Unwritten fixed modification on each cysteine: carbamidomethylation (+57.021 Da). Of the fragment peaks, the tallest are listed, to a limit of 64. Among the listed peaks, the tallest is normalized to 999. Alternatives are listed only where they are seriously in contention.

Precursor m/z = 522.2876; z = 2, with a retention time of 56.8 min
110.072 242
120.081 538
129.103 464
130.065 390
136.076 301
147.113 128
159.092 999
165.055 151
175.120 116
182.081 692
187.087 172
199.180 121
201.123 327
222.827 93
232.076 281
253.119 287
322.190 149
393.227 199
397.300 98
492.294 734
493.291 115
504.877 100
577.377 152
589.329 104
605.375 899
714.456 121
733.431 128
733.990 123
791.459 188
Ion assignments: 182.081 = y(1) | 253.119 = y(2) | 322.190 = b(3) | 393.227 = b(4) | 492.294 = b(5) | 605.375 = b(6) | 791.459 = b(7) | 110.072 = H immonium | 136.076 = Y immonium | 159.092 = W immonium
Proposed sequence: HAIAVIWAY - 99%
Calculated monoisotopic mass: 1042.5600 Da
Error: +0.6 ppm
From protein: Unconventional myosin-Ib (MYO1B, O43795)
Protein positions: 810-818
Residues whose order the peaks leave open: H1-I3

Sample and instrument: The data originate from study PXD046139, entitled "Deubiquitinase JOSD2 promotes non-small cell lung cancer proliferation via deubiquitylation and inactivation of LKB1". Sample from Homo sapiens. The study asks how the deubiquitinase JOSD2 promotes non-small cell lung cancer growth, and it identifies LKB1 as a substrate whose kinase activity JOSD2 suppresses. Sample conditions: material: cell lysate affinity pull-down. Cleavage enzyme: trypsin. The fragmentation method was HCD, and the measurements were made on Q Exactive Plus.